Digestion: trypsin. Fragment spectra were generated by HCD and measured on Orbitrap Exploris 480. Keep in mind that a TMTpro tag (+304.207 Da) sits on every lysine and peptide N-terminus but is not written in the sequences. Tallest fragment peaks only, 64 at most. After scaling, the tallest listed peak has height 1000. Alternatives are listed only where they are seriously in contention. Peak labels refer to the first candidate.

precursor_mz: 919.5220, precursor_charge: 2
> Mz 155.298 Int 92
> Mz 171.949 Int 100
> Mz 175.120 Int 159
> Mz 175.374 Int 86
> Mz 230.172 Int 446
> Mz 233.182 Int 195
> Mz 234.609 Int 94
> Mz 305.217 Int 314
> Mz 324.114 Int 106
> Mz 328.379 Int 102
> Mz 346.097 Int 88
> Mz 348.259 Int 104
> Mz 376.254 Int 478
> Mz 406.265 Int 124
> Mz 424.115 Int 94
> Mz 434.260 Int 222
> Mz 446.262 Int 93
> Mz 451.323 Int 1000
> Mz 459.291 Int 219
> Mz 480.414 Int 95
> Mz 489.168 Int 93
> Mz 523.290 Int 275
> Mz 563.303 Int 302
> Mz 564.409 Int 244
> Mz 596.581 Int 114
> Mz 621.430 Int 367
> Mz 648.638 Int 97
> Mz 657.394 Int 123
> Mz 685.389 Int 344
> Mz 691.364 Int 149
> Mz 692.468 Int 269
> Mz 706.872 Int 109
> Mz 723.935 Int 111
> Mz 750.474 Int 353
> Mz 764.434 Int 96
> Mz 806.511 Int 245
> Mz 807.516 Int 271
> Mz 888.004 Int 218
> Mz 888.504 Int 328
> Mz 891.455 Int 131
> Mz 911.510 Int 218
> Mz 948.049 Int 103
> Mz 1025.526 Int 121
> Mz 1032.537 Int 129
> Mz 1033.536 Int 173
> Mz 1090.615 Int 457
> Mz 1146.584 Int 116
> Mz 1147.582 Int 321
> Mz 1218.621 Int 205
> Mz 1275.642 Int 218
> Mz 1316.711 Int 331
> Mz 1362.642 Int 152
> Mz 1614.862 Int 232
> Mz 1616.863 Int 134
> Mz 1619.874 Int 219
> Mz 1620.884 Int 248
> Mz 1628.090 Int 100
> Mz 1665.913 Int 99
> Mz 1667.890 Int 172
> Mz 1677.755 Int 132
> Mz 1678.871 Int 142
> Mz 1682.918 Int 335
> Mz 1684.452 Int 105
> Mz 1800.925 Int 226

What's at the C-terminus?
K (lysine).

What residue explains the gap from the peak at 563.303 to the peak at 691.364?
A gap of 128.061 fits glutamine (Q), residue mass 128.059.

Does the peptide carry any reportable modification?
No reportable modification.

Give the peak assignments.
  451.323 y1
  621.430 y3
  305.217 cleaved tag
  563.303 b2
  692.468 y4
  806.511 y5
  564.409 y2
  434.260 b1
  691.364 b3
  1032.537 b6
  406.265 a1
  1146.584 b7

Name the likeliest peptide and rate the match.
1. EEQNNINAGIK (firm, 99%)

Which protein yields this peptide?
Zinc finger FYVE domain-containing protein 16 (Zfyve16, Q80U44), residues 184 to 194.

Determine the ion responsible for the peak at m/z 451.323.
m/z 451.323: y1, the last residue (K), charge 1+.

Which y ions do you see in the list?
y1, y2, y3, y4 and y5.

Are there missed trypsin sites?
None present.